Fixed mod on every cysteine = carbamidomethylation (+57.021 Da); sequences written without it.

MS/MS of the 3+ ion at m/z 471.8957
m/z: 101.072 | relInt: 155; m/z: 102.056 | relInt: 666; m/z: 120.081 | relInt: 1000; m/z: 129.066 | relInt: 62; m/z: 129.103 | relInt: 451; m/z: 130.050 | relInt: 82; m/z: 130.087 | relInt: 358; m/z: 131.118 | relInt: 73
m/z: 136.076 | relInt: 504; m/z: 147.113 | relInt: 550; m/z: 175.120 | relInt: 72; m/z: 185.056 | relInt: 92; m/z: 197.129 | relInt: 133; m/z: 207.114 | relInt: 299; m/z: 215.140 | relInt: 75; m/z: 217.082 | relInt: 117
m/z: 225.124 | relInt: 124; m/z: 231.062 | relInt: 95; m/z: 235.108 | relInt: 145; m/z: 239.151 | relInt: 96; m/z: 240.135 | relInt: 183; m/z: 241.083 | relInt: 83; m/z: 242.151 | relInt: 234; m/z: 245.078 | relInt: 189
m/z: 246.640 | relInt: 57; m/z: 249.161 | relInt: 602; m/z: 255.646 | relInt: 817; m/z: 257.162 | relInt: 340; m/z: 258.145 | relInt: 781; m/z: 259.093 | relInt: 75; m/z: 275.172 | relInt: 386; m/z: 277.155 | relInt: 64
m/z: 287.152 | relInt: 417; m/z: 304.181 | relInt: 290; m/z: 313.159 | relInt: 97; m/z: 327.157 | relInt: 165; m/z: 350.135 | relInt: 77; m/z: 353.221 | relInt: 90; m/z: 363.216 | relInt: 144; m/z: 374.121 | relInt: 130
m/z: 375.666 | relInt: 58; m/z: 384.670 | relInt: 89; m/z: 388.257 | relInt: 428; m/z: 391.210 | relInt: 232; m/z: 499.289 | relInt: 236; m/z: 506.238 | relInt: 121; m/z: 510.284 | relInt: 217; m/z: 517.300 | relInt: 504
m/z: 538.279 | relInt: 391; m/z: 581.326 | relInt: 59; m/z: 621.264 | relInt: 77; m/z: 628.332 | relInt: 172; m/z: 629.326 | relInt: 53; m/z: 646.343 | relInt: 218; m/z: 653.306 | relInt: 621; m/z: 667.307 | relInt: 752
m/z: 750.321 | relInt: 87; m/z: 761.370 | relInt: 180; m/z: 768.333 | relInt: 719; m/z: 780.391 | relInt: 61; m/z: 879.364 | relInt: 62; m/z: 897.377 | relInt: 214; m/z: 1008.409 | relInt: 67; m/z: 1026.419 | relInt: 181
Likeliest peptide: FRSFDDEEIQK (firm)
Mods: none
Calculated monoisotopic mass: 1412.6572 Da
Precursor error: +5.7 ppm
Share of listed intensity explained: 74%
Bond coverage: 9 of 10
Protein match: A-kinase anchor protein 8 (AKAP8, O43823)
Location: 397-407
Ions assigned: imm Q = 101.072; imm E = 102.056; imm F = 120.081; y1-H2O = 129.103; y1-NH3 = 130.087; y1 = 147.113; internal SF-CO = 207.114; internal DE-CO = 217.082; internal DD = 231.062; internal SF = 235.108; internal EE-H2O = 241.083; internal IQ = 242.151; internal DE = 245.078; y2-H2O = 257.162; y2-NH3 = 258.145; internal EE = 259.093; y2 = 275.172; b2-NH3 = 287.152; b2 = 304.181; b5 2+ = 327.157; internal SFD = 350.135; a3 = 363.216; internal DEE = 374.121; b6-H2O 2+ = 375.666; b6 2+ = 384.670; y3 = 388.257; b3 = 391.210; y4-H2O = 499.289; internal RSFD = 506.238; a4 = 510.284; y4 = 517.300; b4 = 538.279; y5-H2O = 628.332; y5 = 646.343; b5 = 653.306; b6-H2O = 750.321; y6 = 761.370; b6 = 768.333; b7-H2O = 879.364; b7 = 897.377; b8-H2O = 1008.409; b8 = 1026.419

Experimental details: The sample material stems from Homo sapiens. Sample conditions: material: colorectal tissue, microdissected cells (FFPE); clinical group: adenoma. The protease here was trypsin. The experiment used HCD for fragmentation.